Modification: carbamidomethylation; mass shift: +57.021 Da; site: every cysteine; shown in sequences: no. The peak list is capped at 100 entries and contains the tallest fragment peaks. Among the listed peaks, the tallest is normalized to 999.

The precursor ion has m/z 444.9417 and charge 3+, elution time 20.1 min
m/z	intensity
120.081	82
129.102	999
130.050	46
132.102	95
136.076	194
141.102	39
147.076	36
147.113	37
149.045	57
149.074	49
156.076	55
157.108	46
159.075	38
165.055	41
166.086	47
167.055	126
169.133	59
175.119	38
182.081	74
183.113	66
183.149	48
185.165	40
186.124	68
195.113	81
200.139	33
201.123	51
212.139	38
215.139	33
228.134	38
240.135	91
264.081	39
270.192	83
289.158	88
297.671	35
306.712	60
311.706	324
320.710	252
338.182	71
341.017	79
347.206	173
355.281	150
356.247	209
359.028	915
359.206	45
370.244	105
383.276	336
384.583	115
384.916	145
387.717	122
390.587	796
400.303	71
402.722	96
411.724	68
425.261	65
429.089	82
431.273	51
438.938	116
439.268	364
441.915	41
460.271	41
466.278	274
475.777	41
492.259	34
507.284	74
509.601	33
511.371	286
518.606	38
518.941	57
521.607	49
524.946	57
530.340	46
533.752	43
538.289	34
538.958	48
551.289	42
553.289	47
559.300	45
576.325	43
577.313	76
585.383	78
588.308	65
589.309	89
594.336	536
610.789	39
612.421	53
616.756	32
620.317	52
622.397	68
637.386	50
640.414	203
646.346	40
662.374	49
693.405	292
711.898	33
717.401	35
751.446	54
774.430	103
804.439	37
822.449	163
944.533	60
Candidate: RIIKEVQKRY, secure, 99%
Formula: C60H105N19O15
Theoretical neutral mass: 1331.8038 Da
Source protein: FACT complex subunit SPT16 (SUPT16H, Q9Y5B9)
Measured neutral mass: 1331.803 Da
Residues the ladder does not order: R1-I2
Peak identities: y(4) (594.336), p-NH3+++ (439.268), b(3) (383.276), b(5)-H2O++ (311.706), y(5) (693.405), b(4) (511.371), y(3) (466.278), b(5)++ (320.710), b(5) (640.414), imm. Y (136.076), y(5)++ (347.206), y(6) (822.449), a(3) (355.281), p-H2O+++ (438.938), b(6)++ (370.244), y(6)-H2O++ (402.722), y(4)-NH3++ (289.158), b(2) (270.192), y(4)-NH3 (577.313), y(1) (182.081), y(2) (338.182), b(5)-H2O (622.397), y(6)++ (411.724), a(5) (612.421), y(4)-H2O (576.325), y(7)++ (475.777), internal VQ (228.134), y(6)-H2O (804.439), y(4)++ (297.671), internal VQ-CO (200.139)

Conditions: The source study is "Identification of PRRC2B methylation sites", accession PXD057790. The sample was obtained from Homo sapiens. Experimental condition: strain: HEK 293T; extract: chymotrypsin digest. enzyme=chymotrypsin. Instrument: Q Exactive (fragmentation by HCD).